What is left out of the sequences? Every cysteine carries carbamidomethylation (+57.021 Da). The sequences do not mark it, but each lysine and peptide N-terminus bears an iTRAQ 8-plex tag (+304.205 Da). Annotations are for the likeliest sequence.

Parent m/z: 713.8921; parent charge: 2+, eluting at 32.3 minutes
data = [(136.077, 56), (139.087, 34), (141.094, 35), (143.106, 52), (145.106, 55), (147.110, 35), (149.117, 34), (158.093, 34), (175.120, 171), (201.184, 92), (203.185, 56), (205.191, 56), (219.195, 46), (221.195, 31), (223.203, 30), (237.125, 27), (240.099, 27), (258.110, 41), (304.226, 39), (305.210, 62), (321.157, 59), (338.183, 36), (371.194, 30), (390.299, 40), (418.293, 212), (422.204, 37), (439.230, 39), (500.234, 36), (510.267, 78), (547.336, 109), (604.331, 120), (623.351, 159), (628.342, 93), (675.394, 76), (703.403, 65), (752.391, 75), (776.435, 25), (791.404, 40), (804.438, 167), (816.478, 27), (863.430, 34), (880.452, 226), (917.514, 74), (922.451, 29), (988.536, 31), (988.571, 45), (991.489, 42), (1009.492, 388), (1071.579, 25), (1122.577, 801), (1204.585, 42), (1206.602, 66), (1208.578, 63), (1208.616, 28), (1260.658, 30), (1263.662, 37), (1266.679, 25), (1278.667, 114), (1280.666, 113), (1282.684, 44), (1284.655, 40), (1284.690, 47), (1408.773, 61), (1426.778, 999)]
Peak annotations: 1426.778: precursor | 1009.492: y8 | 880.452: y7 | 418.293: b1 | 175.120: y1 | 804.438: b4 | 623.351: y5 | 547.336: b2 | 510.267: y4 | 675.394: b3 | 752.391: y6 | 917.514: b5 | 305.210: whole tag | 321.157: y2-NH3 | 136.077: immonium Y | 988.571: b6 | 991.489: y8-H2O | 390.299: a1 | 439.230: y3 | 422.204: y3-NH3 | 500.234: internal EQEI | 338.183: y2 | 863.430: y7-NH3 | 158.093: y1-NH3 | 371.194: internal QEI | 1071.579: b7-H2O
Call: LEQEIATYR [99%]
Explained intensity: 56%
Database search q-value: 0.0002

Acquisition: Organism of origin: Felis catus. The sample: time: 7 days post-infection. The peptides result from digestion with trypsin. Measured on TripleTOF 5600.